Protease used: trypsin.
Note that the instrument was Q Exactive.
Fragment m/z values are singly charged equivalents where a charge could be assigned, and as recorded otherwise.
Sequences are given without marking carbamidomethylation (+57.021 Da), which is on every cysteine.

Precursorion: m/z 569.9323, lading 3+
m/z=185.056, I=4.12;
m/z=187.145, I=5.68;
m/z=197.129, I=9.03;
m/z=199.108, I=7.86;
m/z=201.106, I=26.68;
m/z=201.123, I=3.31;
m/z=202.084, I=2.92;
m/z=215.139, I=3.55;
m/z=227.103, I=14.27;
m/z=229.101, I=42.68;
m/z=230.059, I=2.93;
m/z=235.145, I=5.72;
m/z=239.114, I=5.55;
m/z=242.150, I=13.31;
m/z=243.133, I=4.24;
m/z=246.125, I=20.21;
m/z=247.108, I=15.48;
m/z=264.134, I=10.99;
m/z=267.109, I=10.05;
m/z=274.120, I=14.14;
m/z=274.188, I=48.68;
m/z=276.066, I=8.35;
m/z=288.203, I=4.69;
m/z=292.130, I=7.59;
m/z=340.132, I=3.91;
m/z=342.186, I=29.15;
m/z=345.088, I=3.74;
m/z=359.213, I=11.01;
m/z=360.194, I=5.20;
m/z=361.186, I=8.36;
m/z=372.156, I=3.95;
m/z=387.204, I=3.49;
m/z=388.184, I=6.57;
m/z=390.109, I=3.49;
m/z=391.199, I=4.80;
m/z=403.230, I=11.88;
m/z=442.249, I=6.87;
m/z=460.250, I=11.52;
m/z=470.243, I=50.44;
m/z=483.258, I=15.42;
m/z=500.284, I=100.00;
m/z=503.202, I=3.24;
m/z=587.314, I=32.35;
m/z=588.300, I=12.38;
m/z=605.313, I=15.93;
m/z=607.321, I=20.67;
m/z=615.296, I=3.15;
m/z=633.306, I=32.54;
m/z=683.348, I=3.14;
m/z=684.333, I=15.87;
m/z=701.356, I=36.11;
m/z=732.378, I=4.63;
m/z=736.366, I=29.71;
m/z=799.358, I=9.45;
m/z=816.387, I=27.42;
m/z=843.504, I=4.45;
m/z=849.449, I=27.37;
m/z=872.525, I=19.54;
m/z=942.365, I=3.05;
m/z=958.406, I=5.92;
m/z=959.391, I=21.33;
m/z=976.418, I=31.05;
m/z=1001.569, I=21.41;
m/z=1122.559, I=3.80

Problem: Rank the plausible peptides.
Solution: PMLQYVCDNSPEVR
Estimated probability: 0.99
Other contenders: none in contention

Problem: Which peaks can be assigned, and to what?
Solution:
199.108 → int. PE-CO
201.106 → a2
202.084 → int. NS
227.103 → int. PE
229.101 → b2
242.150 → int. LQ
264.134 → int. QY-CO
274.188 → y2
276.066 → int. CD
292.130 → int. QY
342.186 → b3
390.109 → int. CDN
391.199 → int. QYV
403.230 → y3
442.249 → a4
470.243 → b4
483.258 → y4-NH3
500.284 → y4
587.314 → y5
605.313 → a5
615.296 → b5-H2O
633.306 → b5
683.348 → y6-H2O
684.333 → y6-NH3
701.356 → y6
732.378 → b6
799.358 → y7-NH3
816.387 → y7
958.406 → y8-H2O
959.391 → y8-NH3
976.418 → y8

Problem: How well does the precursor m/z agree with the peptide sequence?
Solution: Referenced to the computed m/z of 569.9325, the error is -0.3 ppm.

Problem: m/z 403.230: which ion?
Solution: The signal at m/z 403.230 corresponds to y3, namely the last 3 residues (EVR), charge 1+.

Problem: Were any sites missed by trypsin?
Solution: Missed sites: 0.

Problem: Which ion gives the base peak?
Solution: The peak at m/z 500.284 belongs to y4, i.e. the last 4 residues (PEVR), charge 1+.